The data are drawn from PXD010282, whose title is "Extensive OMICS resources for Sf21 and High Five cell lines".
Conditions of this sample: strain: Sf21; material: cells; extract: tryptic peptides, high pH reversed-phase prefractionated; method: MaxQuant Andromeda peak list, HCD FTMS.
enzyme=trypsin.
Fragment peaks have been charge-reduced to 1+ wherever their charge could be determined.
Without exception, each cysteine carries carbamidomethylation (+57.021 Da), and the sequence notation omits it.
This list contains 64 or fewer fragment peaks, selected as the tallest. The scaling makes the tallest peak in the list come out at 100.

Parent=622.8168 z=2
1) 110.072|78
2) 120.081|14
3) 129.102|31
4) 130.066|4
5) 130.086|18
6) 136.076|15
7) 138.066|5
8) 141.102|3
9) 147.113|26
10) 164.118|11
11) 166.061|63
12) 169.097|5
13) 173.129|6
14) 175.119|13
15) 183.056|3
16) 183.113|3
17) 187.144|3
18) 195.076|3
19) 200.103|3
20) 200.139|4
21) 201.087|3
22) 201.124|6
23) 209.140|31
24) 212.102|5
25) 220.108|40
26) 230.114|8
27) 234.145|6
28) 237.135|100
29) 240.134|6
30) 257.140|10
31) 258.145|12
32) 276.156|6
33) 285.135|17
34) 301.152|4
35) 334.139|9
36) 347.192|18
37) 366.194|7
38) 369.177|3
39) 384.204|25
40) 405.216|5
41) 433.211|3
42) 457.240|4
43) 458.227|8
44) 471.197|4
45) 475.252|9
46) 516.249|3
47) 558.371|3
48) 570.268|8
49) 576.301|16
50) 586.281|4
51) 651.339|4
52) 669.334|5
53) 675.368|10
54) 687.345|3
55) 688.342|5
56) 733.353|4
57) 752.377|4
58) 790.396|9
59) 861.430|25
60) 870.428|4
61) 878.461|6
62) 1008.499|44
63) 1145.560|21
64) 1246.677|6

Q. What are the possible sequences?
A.
1. VHFADVTQAEK 99%

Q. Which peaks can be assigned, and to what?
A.
imm(H)	110.072
imm(F)	120.081
y1-H2O	129.102
y1-NH3	130.086
y1	147.113
VT-CO internal	173.129
VT-H2O internal	183.113
QA internal	200.103
AE internal	201.087
VT internal	201.124
a2	209.140
TQ-H2O internal	212.102
TQ internal	230.114
b2	237.135
HF-CO internal	257.140
y2-H2O	258.145
y2	276.156
HF internal	285.135
TQA internal	301.152
FAD internal	334.139
y3	347.192
b3-H2O	366.194
b3	384.204
FADV internal	433.211
y4-H2O	457.240
y4-NH3	458.227
HFAD internal	471.197
y4	475.252
b5	570.268
y5	576.301
b6	669.334
y6	675.368
b7-H2O	752.377
y7	790.396
y8	861.430
y9	1008.499
y10	1145.560

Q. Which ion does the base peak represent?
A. The peak at m/z 237.135 is b2: the first 2 residues (VH), charge 1+.

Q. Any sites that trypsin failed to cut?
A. There are none.